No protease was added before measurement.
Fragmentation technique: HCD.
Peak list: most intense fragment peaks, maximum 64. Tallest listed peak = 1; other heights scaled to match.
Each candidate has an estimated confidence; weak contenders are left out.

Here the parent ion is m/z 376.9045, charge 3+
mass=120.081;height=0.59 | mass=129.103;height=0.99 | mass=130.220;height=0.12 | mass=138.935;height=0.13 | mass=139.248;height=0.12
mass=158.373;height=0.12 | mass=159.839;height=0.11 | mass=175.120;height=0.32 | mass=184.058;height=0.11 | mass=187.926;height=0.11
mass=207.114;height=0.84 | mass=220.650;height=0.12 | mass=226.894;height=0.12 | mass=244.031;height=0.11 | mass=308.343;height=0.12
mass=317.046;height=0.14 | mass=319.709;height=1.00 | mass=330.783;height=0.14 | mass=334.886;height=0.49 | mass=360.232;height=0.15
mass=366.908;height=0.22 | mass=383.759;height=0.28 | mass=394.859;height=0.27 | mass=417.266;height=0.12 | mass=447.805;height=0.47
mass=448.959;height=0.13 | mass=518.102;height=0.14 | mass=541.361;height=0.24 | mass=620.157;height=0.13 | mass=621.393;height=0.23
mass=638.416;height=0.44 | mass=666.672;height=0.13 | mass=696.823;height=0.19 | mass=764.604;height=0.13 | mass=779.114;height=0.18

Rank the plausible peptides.
1) SFKKPPLRR (0.99)

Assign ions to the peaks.
y1 175.120
y4 541.361
y5 638.416
y5²⁺ 319.709
y6²⁺ 383.759
y7²⁺ 447.805
y5-NH3 621.393
a2 207.114
Imm-F 120.081

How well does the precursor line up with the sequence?
The mass error is -1.0 ppm, as the calculated m/z is 376.9049.